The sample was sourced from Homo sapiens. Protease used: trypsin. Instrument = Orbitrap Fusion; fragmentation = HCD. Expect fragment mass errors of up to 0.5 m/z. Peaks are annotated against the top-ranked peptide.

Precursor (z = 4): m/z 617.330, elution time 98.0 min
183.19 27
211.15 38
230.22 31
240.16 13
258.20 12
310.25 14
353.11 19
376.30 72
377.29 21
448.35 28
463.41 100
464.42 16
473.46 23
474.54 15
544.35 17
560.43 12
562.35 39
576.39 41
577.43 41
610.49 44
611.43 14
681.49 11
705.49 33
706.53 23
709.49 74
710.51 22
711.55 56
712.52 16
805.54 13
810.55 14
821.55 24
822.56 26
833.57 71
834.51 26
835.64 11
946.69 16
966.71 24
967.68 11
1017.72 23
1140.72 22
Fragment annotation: 376.30 y1+ | 448.35 b2+ | 463.41 y2+ | 464.42 y2+ M+1 | 560.43 y3-NH3+ | 576.39 b3+ | 577.43 y3+ | 705.49 b4+ | 706.53 y4+ | 805.54 a5+ | 821.55 y5+ | 833.57 b5+ | 834.51 b5+ M+1 | 946.69 b6+ | 1017.72 b7+ | 1140.72 y8+
Top candidate: [TMT6plex]-FAQEQIAPLVSTMDENSK[TMT6plex], confident, 99%
Modifications: a TMT 6/10/11-plex tag on the N-terminus and a TMT 6/10/11-plex tag on K18
Matched intensity: 49%
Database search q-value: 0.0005
Observed mass: 2465.291 Da